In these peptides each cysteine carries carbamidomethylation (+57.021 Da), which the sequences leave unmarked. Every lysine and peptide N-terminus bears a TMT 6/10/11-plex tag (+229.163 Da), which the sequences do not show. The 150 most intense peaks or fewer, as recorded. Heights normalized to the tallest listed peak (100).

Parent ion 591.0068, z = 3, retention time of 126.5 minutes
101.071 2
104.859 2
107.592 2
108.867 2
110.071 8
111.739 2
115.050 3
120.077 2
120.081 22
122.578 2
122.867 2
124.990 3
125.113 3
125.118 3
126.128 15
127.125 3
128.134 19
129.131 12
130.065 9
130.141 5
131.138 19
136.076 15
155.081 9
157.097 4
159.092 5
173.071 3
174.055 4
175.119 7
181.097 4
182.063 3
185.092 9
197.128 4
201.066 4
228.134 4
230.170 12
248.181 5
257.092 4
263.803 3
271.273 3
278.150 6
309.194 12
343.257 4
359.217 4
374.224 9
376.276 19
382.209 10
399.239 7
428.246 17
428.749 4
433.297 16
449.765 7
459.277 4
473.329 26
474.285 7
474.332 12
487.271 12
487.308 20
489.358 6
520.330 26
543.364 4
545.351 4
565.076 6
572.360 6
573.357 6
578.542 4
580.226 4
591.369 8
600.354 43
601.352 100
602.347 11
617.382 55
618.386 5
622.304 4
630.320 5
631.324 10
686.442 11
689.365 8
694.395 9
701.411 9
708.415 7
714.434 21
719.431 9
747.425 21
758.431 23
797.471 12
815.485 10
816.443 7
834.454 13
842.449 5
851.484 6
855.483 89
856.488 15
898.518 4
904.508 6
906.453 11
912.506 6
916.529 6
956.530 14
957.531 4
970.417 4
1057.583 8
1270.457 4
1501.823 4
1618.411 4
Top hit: GSLNITTPGVQIWR
Match confidence: 99%
Lower-ranked matches: n/a
Chemical formula: C77[13C]4H132N21[15N]O22 | Calculated mass: 1769.9991 Da | Intensity explained: 47% | Bond coverage: 11 of 13 | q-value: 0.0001 | From protein: Villin-1 (VIL1, A0ABI7YPH3) | Position in protein: 10-23 | Order not shown by the fragments: G1-S2, I12-W13
Labelled peaks: 601.352 b4+; 855.483 y7+; 758.431 y6+; 714.434 b5+; 487.308 b3+; 131.138 tag reporter; 128.134 tag reporter; 428.246 y7++; 126.128 tag reporter; 856.488 y7+ M+1; 956.530 y8+; 129.131 tag reporter; 797.471 b6-H2O+; 230.170 intact tag; 686.442 a5+; 602.347 y4+; 815.485 b6+; 382.209 internal-PGVQ; 374.224 b2+; 701.411 y5+; 1057.583 y9+; 474.285 y3+; 175.119 y1+; 573.357 a4+; 916.529 b7+; 130.141 tag reporter; 159.092 imm. W; 898.518 b7-H2O+; 957.531 y8+ M+1; 428.749 y7++ M+1; 127.125 tag reporter; 101.071 imm. Q

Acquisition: Taxonomy: Felis catus. Conditions of this sample: material: kidney medulla. Digestion was done with trypsin. Analysis was carried out on Orbitrap Fusion Lumos.